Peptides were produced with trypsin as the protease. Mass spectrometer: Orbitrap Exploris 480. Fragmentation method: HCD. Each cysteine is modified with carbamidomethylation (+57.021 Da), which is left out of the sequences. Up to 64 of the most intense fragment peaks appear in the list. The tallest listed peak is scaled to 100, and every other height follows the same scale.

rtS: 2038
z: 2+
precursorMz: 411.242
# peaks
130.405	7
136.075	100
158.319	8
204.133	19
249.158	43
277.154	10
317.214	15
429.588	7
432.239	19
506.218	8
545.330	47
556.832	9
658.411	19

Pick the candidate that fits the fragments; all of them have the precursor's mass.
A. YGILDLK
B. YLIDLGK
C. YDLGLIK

Chosen: B (YLIDLGK). The b and y ion matches total 1 for A, 6 for B and 1 for C.

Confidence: 0.99
Annotation:
* 204.133 = y2
* 317.214 = y3
* 432.239 = y4
* 545.330 = y5
* 658.411 = y6
* 277.154 = b2
* 249.158 = a2
* 136.075 = imm(Y)